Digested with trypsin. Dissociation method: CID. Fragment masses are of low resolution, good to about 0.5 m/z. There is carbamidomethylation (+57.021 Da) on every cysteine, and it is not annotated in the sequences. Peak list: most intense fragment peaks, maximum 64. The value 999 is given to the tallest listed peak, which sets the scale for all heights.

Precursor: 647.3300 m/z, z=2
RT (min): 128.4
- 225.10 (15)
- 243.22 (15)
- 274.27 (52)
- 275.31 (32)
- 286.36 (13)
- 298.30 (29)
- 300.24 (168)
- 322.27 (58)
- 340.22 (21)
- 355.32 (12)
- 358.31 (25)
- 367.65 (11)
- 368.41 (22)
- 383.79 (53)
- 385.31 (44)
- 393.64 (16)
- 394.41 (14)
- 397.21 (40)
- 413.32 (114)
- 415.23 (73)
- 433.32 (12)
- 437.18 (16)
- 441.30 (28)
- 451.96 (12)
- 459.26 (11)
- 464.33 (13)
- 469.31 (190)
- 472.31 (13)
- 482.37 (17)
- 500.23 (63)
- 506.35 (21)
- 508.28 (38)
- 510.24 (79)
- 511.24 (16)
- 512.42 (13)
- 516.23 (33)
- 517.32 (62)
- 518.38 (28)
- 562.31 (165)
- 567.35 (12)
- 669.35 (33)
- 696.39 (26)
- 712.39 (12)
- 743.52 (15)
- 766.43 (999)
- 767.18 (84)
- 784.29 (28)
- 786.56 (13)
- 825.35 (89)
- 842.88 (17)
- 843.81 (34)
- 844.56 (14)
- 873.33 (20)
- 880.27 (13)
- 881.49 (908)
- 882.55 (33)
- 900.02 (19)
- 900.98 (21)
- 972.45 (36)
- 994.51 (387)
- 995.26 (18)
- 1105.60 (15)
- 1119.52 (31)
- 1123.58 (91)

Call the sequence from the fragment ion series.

The uncharged mass of the precursor at m/z 647.3300 (2+) is 1292.645 Da.

y ions: C-terminus first, starting mass water plus a proton (19.018):
y2 322.27: +303.25 = possibly F + R, or M(+15.99) + R (order not shown)
y3 469.31: +147.04 = F
y5 669.35: +200.04 = possibly A + E, or L/I + S, or T + V (order not shown)
y6 766.43: +97.08 = P
y7 881.49: +115.06 = D
y8 994.51: +113.02 = L/I
y9 1123.58: +129.07 = E
Delta (MH+ - last y): 170.07 = possibly A + V, or G + L/I (order not shown)

We read the b series from the N-terminus, starting from a proton (1.007):
b ion 300.24: +299.23 = possibly L/I + W (order not shown)
b ion 413.32: +113.08 = L/I
b ion 696.39: +283.07 = possibly P + W (order not shown)
b ion 825.35: +128.96 = E
b ion 972.45: +147.10 = F
b ion 1119.52: +147.07 = F
Gap between the last b ion and the whole peptide (MH+, less water): 156.12 = R

Between the cleavages of b 696.39 and y 669.35, by the precursor mass: 71.08 = A

Combined: {170.07}ELDPAEFFR. These steps give only the mass of each gap. Any L could be I.

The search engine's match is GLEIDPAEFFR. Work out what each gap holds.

GL weighs 170.106, for the gap of 170.07.
Whole peptide: calculated 1292.640 Da, measured 1292.645.

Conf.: firm, 99%
Peak identities: 300.24 -> b3 | 322.27 -> y2 | 383.79 -> y6 2+ | 385.31 -> a4 | 413.32 -> b4 | 441.30 -> y7 2+ | 469.31 -> y3 | 500.23 -> a5 | 510.24 -> b5-H2O | 511.24 -> b5-H2O 13C | 562.31 -> y9 2+ | 669.35 -> y5 | 696.39 -> b7 | 766.43 -> y6 | 825.35 -> b8 | 881.49 -> y7 | 882.55 -> y7 13C | 972.45 -> b9 | 994.51 -> y8 | 1119.52 -> b10 | 1123.58 -> y9